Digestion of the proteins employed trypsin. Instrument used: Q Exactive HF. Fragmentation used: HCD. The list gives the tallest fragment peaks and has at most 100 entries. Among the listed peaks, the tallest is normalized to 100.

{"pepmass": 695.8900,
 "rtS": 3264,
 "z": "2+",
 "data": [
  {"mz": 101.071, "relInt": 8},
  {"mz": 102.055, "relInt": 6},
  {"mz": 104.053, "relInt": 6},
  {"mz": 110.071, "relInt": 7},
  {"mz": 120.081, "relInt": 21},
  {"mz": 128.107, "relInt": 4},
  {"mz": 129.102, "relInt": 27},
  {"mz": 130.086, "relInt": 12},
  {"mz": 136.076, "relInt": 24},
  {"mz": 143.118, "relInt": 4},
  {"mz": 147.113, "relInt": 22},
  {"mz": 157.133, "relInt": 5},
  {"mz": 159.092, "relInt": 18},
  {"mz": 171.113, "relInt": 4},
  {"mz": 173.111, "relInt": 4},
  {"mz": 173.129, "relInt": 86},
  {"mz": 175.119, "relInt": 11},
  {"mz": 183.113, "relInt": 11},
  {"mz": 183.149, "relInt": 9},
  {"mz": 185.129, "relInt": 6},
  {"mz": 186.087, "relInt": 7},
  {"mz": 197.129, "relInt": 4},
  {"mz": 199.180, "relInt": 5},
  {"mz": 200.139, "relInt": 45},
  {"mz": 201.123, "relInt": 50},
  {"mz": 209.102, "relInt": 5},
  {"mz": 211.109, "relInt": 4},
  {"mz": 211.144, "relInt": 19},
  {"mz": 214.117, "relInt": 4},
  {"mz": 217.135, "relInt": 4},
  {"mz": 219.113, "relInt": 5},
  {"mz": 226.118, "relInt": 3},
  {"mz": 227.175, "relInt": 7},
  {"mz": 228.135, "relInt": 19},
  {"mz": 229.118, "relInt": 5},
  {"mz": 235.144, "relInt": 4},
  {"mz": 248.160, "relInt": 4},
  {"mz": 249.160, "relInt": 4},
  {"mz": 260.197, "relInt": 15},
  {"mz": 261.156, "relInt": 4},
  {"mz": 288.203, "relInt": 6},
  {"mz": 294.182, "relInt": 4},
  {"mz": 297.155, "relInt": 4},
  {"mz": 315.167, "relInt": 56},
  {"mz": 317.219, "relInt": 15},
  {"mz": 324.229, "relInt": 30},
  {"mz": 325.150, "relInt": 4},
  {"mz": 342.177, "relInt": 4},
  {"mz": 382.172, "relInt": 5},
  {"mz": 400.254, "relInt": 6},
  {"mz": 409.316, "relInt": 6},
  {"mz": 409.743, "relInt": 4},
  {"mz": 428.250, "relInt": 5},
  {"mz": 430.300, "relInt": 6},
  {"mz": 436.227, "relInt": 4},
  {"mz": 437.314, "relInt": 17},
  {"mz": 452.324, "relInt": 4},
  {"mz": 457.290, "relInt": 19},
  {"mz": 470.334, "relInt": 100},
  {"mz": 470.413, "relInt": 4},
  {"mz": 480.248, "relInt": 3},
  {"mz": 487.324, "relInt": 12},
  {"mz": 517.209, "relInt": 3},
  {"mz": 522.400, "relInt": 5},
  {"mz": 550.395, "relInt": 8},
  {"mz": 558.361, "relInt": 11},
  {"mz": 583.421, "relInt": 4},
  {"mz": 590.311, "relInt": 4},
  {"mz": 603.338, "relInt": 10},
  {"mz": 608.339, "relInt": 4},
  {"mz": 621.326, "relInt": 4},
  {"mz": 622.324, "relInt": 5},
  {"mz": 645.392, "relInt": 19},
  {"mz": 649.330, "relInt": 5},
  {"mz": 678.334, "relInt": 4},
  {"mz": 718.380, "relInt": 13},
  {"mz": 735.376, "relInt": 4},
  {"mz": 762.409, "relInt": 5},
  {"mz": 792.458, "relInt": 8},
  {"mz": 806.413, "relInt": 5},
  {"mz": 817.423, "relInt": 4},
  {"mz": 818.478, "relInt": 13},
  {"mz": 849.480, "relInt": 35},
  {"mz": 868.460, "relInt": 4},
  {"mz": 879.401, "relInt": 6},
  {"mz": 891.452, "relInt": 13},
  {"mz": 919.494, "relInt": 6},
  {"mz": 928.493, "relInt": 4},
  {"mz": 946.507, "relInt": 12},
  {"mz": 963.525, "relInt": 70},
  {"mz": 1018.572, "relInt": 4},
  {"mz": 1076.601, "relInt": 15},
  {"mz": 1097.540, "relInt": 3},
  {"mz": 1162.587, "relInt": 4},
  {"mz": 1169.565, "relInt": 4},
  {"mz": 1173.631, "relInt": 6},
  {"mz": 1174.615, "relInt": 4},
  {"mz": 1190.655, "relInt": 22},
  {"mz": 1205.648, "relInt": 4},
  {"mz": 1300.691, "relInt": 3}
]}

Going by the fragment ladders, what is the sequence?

With m/z 695.8900 and charge 2+, the precursor has a neutral mass of 1389.765 Da.

Here is the y series, read from the C-terminus and starting from water plus a proton (19.018):
y1 147.113: +128.095 = K
y2 260.197: +113.084 = L/I
y3 317.219: +57.022 = G
y4 430.300: +113.081 = L/I
y5 487.324: +57.024 = G
y6 558.361: +71.037 = A
y7 645.392: +87.031 = S
y8 792.458: +147.066 = F
y9 849.480: +57.022 = G
y10 963.525: +114.045 = N
y11 1076.601: +113.076 = L/I
y12 1190.655: +114.054 = N
Whole peptide (MH+) minus the last y ion: 200.12 = a gap that may be L/I + S, or T + V (this step gives no order)

Reading from the N-terminal end, the b series starts at a proton (1.007):
b2 201.123: +200.116 = a gap that may be L/I + S, or T + V (this step gives no order)
b3 315.167: +114.044 = N
b4 428.250: +113.083 = L/I

Sequence with mass gaps: [gap 200.116]NLNGFSAGLGLK. L stands for leucine or isoleucine, which have the same mass.

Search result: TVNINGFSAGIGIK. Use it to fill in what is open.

200.116: TV, 200.116 by calculation
The whole peptide comes to 1389.762 Da, against 1389.765 measured.

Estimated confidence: near certain, 99%
Ions assigned: {"147.113": "y1", "260.197": "y2", "317.219": "y3", "430.300": "y4", "487.324": "y5", "558.361": "y6", "645.392": "y7", "792.458": "y8", "849.480": "y9", "963.525": "y10", "1076.601": "y11", "1190.655": "y12", "201.123": "b2", "315.167": "b3", "428.250": "b4", "129.102": "y1-H2O", "130.086": "y1-NH3", "946.507": "y10-NH3", "1173.631": "y12-NH3", "183.113": "b2-H2O", "297.155": "b3-H2O", "173.129": "a2", "400.254": "a4", "143.118": "GI-CO internal", "171.113": "GI internal", "200.139": "NI-CO internal", "214.117": "VN internal", "228.135": "NI internal", "342.177": "NIN internal", "120.081": "imm. F"}